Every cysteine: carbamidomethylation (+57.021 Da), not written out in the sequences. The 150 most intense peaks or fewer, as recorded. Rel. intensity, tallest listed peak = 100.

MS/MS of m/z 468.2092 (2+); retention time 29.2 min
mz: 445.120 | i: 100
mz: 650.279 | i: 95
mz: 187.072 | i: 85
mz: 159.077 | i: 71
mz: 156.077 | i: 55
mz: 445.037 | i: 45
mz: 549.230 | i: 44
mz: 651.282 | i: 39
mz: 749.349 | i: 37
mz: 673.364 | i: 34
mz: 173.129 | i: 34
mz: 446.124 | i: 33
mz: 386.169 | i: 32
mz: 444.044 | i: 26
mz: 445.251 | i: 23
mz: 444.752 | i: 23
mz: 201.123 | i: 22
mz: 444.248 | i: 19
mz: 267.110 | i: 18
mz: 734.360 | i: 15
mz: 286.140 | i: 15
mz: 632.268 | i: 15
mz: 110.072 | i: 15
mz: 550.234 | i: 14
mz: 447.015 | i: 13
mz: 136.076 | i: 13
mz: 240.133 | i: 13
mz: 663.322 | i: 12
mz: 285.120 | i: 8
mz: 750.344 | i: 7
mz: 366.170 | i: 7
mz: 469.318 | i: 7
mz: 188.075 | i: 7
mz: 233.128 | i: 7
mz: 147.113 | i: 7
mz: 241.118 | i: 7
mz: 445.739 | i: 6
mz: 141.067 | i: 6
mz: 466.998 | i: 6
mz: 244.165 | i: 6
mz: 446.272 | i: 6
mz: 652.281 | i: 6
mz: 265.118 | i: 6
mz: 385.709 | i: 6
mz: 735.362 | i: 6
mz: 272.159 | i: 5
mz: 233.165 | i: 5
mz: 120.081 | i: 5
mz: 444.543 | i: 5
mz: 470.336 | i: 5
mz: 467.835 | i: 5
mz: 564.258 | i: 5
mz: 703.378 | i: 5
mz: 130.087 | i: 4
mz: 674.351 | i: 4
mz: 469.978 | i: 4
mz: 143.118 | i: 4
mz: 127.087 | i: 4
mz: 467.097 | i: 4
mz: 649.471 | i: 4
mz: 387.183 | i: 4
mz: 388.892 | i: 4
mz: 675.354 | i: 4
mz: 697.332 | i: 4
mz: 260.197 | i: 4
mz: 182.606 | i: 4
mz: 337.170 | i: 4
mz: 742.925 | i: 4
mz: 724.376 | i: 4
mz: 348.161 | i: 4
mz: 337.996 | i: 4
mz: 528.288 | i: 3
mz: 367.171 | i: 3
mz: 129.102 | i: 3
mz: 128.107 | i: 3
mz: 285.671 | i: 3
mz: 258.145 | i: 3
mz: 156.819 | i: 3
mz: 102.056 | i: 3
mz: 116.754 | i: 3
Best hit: DAVTYTEH (99%)
Elemental formula: C40H58N10O16; Precursor error: +0.7 ppm; Intensity explained: 54%; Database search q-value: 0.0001; Protein: Histone H4 (H4C1, P62805); Position in protein: 69-76; Observed mass: 934.404 Da; Peptide ends: one end was not made by the enzyme; Residues the ladder does not order: D1-A2
Peak labels:
  102.056 immonium E
  110.072 immonium H
  136.076 immonium Y
  156.077 y1
  159.077 a2
  173.129 int VT-CO
  187.072 b2
  188.075 b2 iso1
  201.123 int VT
  258.145 a3
  265.118 int TY
  267.110 y2-H2O
  272.159 int AVT
  285.120 y2
  286.140 b3
  366.170 y6-H2O(2+)
  386.169 y3
  549.230 y4
  550.234 y4 iso1
  632.268 y5-H2O
  650.279 y5
  651.282 y5 iso1
  652.281 y5 iso2
  749.349 y6

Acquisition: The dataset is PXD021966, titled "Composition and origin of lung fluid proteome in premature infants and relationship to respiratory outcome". The sample material stems from Homo sapiens. Recorded for this sample: material: tracheal aspirate; clinical group: intubated premature infant with lung injury. The enzyme used for digestion was trypsin. Fragmentation by HCD; spectra measured on Q Exactive.